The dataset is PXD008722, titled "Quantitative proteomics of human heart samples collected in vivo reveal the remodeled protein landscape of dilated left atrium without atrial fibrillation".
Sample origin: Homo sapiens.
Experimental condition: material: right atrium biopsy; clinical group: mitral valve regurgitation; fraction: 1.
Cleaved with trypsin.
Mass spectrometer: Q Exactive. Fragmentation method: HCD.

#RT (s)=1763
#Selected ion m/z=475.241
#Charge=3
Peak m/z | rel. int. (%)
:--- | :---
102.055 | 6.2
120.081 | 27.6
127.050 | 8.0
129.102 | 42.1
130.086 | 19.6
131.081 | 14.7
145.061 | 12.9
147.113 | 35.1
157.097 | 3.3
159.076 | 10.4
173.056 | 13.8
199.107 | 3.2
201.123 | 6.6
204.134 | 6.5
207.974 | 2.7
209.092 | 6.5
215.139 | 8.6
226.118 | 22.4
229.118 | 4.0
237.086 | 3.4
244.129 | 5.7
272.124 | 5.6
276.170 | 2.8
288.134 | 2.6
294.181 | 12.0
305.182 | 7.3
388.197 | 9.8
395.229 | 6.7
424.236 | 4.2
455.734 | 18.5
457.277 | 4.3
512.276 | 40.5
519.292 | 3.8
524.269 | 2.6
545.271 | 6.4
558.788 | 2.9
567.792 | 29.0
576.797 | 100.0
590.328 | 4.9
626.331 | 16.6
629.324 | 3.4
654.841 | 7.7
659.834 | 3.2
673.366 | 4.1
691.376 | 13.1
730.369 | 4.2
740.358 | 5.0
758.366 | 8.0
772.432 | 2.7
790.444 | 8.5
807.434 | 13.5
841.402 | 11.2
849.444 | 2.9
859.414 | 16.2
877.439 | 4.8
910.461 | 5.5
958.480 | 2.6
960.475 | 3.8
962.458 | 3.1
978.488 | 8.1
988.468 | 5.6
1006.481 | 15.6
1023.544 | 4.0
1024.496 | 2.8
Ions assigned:
* 147.113 = y(1) +K
* 294.181 = y(2) +F
* 395.229 = y(3) +T
* 524.269 = y(4) +E
* 910.461 = y(7) +TRE
* 455.734 = y(7)++
* 1023.544 = y(8) +L
* 512.276 = y(8)++
* 576.797 = y(9)++ +E
* 626.331 = y(10)++ +V
* 654.841 = y(11)++ +G
* 173.056 = b(2) +DG
* 272.124 = b(3) +V
* 129.102 = y(1)-H2O
* 130.086 = y(1)-NH3
* 276.170 = y(2)-H2O
* 567.792 = y(9)-H2O++
* 145.061 = a(2)
* 244.129 = a(3)
* 157.097 = int. GV
* 201.123 = int. VE-CO
* 215.139 = int. LT
* 229.118 = int. VE
* 102.055 = imm(E)
* 120.081 = imm(F)
Possible sequences:
#1 DGVELTREETFK (confident)
PTMs: none; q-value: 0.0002; Precursor neutral mass: 1422.701 Da